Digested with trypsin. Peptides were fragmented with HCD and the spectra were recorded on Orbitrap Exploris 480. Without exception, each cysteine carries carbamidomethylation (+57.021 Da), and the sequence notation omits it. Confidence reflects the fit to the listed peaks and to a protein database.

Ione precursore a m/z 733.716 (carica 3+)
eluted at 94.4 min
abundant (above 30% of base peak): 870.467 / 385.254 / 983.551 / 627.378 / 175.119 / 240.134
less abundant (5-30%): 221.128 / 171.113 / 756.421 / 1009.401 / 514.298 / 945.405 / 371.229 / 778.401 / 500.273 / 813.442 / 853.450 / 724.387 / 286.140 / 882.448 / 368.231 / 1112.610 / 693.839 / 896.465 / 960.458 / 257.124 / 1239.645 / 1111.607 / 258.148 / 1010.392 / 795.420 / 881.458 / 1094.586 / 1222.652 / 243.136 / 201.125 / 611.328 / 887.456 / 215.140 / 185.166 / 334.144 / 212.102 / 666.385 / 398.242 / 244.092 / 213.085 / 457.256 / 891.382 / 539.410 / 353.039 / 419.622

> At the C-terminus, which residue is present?
R, arginine.

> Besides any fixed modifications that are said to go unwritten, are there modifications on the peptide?
Yes. The peptide carries the following: oxidation on M8.

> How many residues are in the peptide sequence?
It has 18 residues.

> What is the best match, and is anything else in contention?
EKLELEAM(ox)QQINELEPIR (prob. 0.99)

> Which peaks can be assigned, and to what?
175.12 y(1) | 215.14 internal-LE-CO | 240.13 b(2)-H2O | 243.14 internal-LE | 244.09 internal-NE | 257.12 internal-QQ | 258.15 b(2) | 368.23 y(3)-NH3 | 371.23 b(3) | 385.25 y(3) | 500.27 b(4) | 514.30 y(4) | 611.33 y(10)-H2O++ | 627.38 y(5) | 724.39 b(6)-H2O | 756.42 y(6) | 795.42 b(7)-H2O | 813.44 b(7) | 853.45 y(7)-NH3 | 870.47 y(7) | 896.47 b(8)-CH4SO | 960.46 b(8) | 983.55 y(8) | 1094.59 y(9)-NH3 | 1111.61 y(9) | 1112.61 y(9) 13C | 1222.65 y(10)-NH3 | 1239.65 y(10)

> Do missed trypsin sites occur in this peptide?
Missed sites: 1, after K2.

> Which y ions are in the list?
y1, y3, y4, y5, y6, y7, y8, y9 and y10.

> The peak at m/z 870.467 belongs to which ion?
m/z 870.467 is labelled y(7), which refers to the last 7 residues (NELEPIR), charge 1+.

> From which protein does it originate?
Pili assembly protein PilQ (pilQ, Q1LI86), residues 357 to 374.